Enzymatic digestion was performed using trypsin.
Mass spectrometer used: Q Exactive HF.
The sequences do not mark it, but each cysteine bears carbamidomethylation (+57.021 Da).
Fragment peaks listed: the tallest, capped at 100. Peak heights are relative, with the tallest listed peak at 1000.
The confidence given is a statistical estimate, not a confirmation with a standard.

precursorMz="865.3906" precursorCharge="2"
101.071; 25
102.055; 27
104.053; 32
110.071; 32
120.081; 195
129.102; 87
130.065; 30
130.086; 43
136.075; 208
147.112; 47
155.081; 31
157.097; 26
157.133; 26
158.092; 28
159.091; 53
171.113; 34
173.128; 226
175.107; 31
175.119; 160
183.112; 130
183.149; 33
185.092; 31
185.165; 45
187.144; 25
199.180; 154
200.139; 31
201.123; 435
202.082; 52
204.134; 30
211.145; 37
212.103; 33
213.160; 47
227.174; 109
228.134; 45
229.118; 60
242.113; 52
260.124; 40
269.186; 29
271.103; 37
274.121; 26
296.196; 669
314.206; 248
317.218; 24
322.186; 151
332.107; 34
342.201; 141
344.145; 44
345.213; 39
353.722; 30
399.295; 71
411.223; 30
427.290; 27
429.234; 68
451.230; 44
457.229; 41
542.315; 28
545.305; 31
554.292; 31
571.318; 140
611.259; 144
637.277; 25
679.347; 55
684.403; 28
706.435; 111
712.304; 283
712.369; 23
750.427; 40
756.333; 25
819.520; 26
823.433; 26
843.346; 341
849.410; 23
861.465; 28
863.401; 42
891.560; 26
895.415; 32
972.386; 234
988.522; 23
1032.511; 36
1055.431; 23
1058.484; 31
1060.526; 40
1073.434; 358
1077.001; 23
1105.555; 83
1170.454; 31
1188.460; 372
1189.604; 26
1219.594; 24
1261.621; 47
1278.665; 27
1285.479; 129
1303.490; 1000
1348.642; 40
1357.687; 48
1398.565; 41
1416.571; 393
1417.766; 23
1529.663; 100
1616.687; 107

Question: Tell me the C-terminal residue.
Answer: Arginine, written R.

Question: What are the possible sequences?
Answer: ISLLDDTEMTCEFR (99%)

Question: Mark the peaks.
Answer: [(102.06, "imm. E"), (104.05, "imm. M"), (120.08, "imm. F"), (158.09, "y1-NH3"), (173.13, "a2"), (175.12, "y1"), (183.11, "b2-H2O"), (199.18, "internal LL-CO"), (201.12, "b2"), (227.17, "internal LL"), (229.12, "internal LD"), (296.20, "b3-H2O"), (314.21, "b3"), (322.19, "y2"), (332.11, "internal DDT"), (342.20, "internal LLD"), (344.15, "internal LDD"), (399.30, "a4"), (427.29, "b4"), (429.23, "internal SLLD"), (451.23, "y3"), (457.23, "internal LLDD"), (542.32, "b5"), (611.26, "y4"), (712.30, "y5"), (756.33, "y12-H2O^2+"), (843.35, "y6"), (972.39, "y7"), (1055.43, "y8-H2O"), (1073.43, "y8"), (1170.45, "y9-H2O"), (1188.46, "y9"), (1285.48, "y10-H2O"), (1303.49, "y10"), (1398.57, "y11-H2O"), (1416.57, "y11"), (1529.66, "y12"), (1616.69, "y13")]

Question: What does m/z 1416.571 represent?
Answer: Assignment for m/z 1416.571: y11, i.e. the last 11 residues (LDDTEMTCEFR), charge 1+.